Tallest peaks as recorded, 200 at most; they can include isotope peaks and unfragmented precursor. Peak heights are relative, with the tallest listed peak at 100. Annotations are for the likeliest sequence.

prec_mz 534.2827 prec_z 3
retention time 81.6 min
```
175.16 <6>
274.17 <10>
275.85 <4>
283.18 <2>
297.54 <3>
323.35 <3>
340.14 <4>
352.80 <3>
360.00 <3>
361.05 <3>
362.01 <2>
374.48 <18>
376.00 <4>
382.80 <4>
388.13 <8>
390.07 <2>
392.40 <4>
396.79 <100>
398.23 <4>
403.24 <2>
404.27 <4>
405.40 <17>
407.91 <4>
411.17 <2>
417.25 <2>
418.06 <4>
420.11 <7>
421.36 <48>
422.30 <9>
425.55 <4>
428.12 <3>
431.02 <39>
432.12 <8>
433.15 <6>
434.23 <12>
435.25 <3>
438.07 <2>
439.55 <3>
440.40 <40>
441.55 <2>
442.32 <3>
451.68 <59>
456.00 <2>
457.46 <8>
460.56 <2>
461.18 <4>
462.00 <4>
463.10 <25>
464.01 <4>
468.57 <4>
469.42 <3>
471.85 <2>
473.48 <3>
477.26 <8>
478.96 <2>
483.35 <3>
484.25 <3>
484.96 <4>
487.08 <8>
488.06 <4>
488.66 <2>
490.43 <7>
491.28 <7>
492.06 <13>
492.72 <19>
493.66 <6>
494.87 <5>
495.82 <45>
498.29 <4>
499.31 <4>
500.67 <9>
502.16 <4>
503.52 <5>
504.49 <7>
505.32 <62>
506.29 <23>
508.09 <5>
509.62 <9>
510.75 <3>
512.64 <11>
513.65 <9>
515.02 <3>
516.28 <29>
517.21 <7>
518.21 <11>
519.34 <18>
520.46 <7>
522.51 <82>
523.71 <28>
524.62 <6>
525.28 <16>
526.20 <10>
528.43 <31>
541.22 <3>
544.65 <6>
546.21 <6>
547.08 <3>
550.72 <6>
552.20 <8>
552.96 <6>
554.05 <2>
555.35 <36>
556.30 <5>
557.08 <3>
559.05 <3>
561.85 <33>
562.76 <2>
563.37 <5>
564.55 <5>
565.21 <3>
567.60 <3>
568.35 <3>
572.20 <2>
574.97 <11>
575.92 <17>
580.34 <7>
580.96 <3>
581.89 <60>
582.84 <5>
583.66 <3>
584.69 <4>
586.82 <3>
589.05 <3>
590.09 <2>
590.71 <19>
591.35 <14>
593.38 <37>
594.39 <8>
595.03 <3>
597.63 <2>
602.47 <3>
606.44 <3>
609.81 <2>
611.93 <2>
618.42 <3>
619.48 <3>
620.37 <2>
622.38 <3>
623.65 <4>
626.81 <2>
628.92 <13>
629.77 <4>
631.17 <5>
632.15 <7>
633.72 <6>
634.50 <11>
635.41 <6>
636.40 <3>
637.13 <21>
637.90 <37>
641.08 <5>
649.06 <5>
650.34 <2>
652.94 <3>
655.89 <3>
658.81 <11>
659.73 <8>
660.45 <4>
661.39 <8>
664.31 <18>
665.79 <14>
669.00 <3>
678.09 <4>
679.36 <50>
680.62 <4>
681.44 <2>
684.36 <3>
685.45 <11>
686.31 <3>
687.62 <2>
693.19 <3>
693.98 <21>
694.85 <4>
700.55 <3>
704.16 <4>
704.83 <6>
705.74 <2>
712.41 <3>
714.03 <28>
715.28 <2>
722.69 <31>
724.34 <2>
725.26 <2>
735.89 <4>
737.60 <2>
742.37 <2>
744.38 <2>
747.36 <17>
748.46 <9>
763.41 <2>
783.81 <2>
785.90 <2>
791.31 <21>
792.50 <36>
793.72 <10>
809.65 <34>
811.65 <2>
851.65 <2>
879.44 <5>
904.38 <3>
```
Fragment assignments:
175.16 → y1 +R
274.17 → y2 +V
421.36 → y3 +F
593.38 → y5 +TA
405.40 → y7²⁺ +SE
679.36 → b3 +[+304.2071]-EMN
792.50 → b4 +L
440.40 → b5²⁺ +S
555.35 → b7²⁺ +ET
664.31 → b9²⁺ +AF
714.03 → b10²⁺ +V
495.82 → b6-H2O²⁺
581.89 → b8-H2O²⁺
528.43 → p-H2O³⁺
422.30 → y3 isotope
594.39 → y5 isotope
Suggested sequence: [+304.2071]-EMNLSETAFVR
Confidence in the match: confident
Formula: C63[13C]7H114N16[15N]2O22S; Theoretical neutral mass: 1599.8251 Da; Precursor mass error: +0.7 ppm; Cleavages seen: 8 of 10; Protein: Phenazine biosynthesis-like domain-containing protein 2 (Pbld2, Q9CXN7); Position in protein: 41-51

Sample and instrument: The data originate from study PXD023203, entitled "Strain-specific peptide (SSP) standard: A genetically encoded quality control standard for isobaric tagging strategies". The material is from Mus musculus. Recorded for this sample: material: liver; mixed channels: liver from 8 mouse strains (129S1/SvImJ, A/J, C57BL/6J, CAST/EiJ, NOD/ShiLtJ, NZO/HlLtJ, PWK/PhJ, WSB/EiJ). Proteolysis: trypsin. Instrument: Orbitrap Eclipse; fragmentation: CID. Fragments were measured at unit resolution, so match them within 0.5 m/z.